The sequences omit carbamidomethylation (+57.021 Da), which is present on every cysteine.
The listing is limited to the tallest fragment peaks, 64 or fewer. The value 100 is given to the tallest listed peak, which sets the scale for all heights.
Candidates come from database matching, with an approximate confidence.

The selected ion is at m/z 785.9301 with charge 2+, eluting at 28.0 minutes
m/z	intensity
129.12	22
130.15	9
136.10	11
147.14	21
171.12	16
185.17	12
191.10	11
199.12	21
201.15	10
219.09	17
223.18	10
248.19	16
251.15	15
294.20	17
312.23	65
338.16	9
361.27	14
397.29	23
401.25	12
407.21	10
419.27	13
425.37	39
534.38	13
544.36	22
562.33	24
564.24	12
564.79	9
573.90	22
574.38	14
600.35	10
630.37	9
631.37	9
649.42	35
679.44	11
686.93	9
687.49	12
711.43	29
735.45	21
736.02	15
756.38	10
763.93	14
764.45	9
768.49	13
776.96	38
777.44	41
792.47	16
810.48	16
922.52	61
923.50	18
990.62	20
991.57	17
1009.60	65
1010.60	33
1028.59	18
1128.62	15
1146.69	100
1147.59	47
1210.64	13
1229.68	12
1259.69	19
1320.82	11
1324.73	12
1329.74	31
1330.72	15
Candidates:
  TPLIHSPTFSELTK (0.99)
Calculated monoisotopic mass: 1569.8403 Da | Protein: threonine ammonia-lyase (Nmar_0848, A9A5N3) | Position in protein: 22-35 | Taxon: Nitrosopumilus maritimus | Measured neutral mass: 1569.846 Da | Order not fixed by the main ion series: P7-E11
Peak assignments:
- y1+, 147.14
- y2+, 248.19
- y3+, 361.27
- y8+, 922.52
- y9+, 1009.60
- y10+, 1146.69
- y10++, 573.90
- y11+, 1259.69
- y11++, 630.37
- y12++, 686.93
- y13++, 735.45
- b2+, 199.12
- b3+, 312.23
- b4+, 425.37
- b5+, 562.33
- b6+, 649.42
- b11+, 1210.64
- y1-H2O+, 129.12
- y10-H2O+, 1128.62
- b3-H2O+, 294.20
- b4-H2O+, 407.21
- b5-H2O+, 544.36
- b6-H2O+, 631.37
- a2+, 171.12
- a4+, 397.29
- a5+, 534.38
- precursor-H2O++, 776.96
- y8+ 13C, 923.50
- y9+ 13C, 1010.60
- y10+ 13C, 1147.59

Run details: Sample source (organism): Nitrosopumilus maritimus SCM1. Protease for the digest: trypsin. The data come from Orbitrap Fusion. Fragments were measured at unit resolution, so match them within 0.5 m/z.